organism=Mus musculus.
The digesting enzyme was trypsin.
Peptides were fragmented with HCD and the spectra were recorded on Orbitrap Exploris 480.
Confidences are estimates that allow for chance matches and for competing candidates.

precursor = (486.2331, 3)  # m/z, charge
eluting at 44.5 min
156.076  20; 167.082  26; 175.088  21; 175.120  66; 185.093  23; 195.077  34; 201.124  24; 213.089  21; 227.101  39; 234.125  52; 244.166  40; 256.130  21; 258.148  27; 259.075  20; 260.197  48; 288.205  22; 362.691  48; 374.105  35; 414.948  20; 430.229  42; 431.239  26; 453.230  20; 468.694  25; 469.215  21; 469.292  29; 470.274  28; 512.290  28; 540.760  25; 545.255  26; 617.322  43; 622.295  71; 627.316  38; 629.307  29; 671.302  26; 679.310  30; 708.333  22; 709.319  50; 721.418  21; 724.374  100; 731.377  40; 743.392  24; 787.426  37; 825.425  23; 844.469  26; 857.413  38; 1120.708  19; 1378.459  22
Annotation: 175.12 = y1, 288.21 = y2, 512.29 = y4, 627.32 = y5, 724.37 = y6, 362.69 = y6²⁺, 825.43 = y7, 259.08 = b2-NH3, 374.11 = b3-NH3
Ranking:
1) QM[Oxidation]DLQTPDSHLR [almost certain]
Elemental formula: C59H97N19O22S
Theoretical neutral mass: 1455.6776 Da
Matched intensity: 25%
Backbone bonds with an ion: 6 of 11
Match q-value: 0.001
Neutral mass: 1455.677 Da